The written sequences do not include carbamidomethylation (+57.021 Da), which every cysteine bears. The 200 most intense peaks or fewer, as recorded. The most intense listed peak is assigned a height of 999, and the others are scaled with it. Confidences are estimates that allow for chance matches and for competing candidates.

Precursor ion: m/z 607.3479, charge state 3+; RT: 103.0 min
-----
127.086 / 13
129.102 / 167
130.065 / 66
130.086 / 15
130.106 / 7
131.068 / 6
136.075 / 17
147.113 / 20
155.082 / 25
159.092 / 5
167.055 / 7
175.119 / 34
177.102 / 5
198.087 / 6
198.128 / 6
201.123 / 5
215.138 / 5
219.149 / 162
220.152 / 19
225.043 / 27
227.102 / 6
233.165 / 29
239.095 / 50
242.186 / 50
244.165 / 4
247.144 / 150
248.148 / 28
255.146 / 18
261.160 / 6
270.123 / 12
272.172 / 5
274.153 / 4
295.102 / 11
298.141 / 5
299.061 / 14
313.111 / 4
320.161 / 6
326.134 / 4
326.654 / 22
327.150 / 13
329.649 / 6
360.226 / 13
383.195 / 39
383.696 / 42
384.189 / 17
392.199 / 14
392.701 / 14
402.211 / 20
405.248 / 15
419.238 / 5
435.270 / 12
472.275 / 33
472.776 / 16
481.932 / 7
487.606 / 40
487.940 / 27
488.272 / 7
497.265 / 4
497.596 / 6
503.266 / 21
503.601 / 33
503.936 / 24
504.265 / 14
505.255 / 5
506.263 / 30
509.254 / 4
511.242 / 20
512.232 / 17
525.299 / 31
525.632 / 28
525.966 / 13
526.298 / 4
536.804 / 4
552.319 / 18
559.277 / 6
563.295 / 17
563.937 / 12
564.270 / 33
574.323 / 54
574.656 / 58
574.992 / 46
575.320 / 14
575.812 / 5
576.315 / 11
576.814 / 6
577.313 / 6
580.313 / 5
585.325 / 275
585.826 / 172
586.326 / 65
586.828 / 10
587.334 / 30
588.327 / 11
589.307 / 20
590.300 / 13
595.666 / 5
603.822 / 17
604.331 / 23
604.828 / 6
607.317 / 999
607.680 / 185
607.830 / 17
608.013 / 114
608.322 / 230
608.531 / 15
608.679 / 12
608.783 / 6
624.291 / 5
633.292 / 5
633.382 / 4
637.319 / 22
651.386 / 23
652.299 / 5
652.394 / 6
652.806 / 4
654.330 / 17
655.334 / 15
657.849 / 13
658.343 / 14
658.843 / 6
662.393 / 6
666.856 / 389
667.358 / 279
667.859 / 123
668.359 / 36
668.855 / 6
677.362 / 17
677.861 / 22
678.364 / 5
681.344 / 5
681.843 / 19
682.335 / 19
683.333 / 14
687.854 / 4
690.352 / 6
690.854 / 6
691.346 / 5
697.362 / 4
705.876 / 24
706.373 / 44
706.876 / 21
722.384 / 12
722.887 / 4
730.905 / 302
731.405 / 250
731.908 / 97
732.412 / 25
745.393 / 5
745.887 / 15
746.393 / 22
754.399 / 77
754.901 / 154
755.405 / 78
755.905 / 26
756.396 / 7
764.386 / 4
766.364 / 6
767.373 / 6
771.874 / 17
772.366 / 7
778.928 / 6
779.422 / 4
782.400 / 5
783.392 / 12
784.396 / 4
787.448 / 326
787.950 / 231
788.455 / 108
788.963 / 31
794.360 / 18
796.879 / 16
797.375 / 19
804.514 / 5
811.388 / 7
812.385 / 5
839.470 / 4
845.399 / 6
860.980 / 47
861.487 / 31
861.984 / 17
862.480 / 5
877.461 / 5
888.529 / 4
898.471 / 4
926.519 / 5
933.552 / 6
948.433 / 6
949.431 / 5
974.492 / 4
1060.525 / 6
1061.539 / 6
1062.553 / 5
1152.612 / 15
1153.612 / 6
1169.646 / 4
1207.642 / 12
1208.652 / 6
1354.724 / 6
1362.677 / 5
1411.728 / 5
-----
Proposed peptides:
1. VFLKYPESLRPAFPR: 99%
PTMs: none; Elemental formula: C88H134N22O20; Theoretical neutral mass: 1819.0145 Da; Precursor mass error: +4.1 ppm; Intensity explained: 52%; Protein match: AP-3 complex subunit delta-1 (AP3D1, O14617); Species: Homo sapiens
Annotated peaks:
- y11++, 666.856
- y13++, 787.448
- y12++, 730.905
- y11++ iso1, 667.358
- y10++, 585.325
- y12++ iso1, 731.405
- y13++ iso1, 787.950
- y10++ iso1, 585.826
- a2, 219.149
- b2, 247.144
- y11++ iso2, 667.859
- y13++ iso2, 788.455
- y12++ iso2, 731.908
- y10++ iso2, 586.326
- y14+++ iso1, 574.656
- y14+++, 574.323
- int LK, 242.186
- y14++, 860.980
- y14+++ iso2, 574.992
- y12+++, 487.606
- y11++ iso3, 668.359
- y1, 175.119
- y8++, 472.275
- y13++ iso3, 788.963
- y14++ iso1, 861.487
- y13+++, 525.299
- int FL-CO, 233.165
- b2 iso1, 248.148
- y13+++ iso1, 525.632
- y12+++ iso1, 487.940
- y12++ iso3, 732.412
- b5, 651.386
- y3-NH3, 402.211
- a2 iso1, 220.152
- int FLKY, 552.319
- y2-NH3, 255.146
- y14++ iso2, 861.984
- imm(Y), 136.075
- y8++ iso1, 472.776
- y10-NH3, 1152.612
- int LKY, 405.248
- y11-NH3++, 658.343
- b3, 360.226
- y13+++ iso2, 525.966
- y11-H2O++, 657.849
- y12-NH3++, 722.384
- y10-H2O++, 576.315
- y10++ iso3, 586.828
- y12+++ iso2, 488.272
- y10-H2O++ iso2, 577.313
- int PE, 227.102
- y11-NH3++ iso1, 658.843
- y13-NH3++, 778.928
- int FL, 261.160
- y10-H2O++ iso1, 576.814
- y10-NH3 iso1, 1153.612
- b5 iso1, 652.394
- y14++ iso3, 862.480
- y2, 272.172
- y8-NH3, 926.519
- int SL, 201.123
- y3, 419.238
- y12-NH3++ iso1, 722.887
- y13+++ iso3, 526.298
- y10, 1169.646
- y9++, 536.804

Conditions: Species sampled: Homo sapiens. The sample: strain: HEK293T; material: cells. Proteins were subjected to digestion with trypsin. Fragmentation | HCD.